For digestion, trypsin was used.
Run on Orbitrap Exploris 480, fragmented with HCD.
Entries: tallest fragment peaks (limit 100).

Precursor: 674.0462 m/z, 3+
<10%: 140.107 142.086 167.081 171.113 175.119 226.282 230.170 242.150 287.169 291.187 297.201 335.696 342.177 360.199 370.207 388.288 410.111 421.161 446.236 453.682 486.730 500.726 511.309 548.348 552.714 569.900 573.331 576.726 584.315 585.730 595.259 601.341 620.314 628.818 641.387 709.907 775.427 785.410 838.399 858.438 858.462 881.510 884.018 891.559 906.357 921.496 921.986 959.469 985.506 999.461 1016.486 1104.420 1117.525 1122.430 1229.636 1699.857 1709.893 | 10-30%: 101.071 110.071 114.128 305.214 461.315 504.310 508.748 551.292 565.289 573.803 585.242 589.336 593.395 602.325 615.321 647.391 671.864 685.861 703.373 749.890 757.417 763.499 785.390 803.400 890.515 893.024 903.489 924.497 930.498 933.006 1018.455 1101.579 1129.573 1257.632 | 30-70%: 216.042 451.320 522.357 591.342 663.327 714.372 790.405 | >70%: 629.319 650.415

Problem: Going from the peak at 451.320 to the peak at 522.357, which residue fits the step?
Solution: A difference of 71.037 is observed; it matches alanine (A), residue mass 71.037.

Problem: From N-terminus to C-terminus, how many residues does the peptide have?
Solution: Peptide length = 13 residues.

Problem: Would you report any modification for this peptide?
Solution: Yes (a TMTpro tag on the N-terminus, phosphorylation on Y4 and a TMTpro tag on K13).

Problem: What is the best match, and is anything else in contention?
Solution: (tmtpro)-RSPY(ph)AGLQLGAAK(tmtpro) (prob. 99%)

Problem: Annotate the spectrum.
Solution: 101.071 = imm Q | 216.042 = imm Y(ph) | 242.150 = int AGL | 297.201 = y3++ | 305.214 = tag ion | 370.207 = int AGLQ | 451.320 = y1+ | 461.315 = b1+ | 508.748 = b6++ | 522.357 = y2+ | 548.348 = b2+ | 565.289 = b7++ | 593.395 = y3+ | 620.314 = b8-H2O++ | 629.319 = b8++ | 641.387 = precursor-H3PO4+++ | 650.415 = y4+ | 685.861 = b9++ | 714.372 = b10++ | 749.890 = b11++ | 763.499 = y5+ | 785.410 = b12++ | 891.559 = y6+ | 959.469 = b5+ | 999.461 = b6-NH3+ | 1016.486 = b6+ | 1101.579 = a7+ | 1129.573 = b7+ | 1229.636 = a8+ | 1257.632 = b8+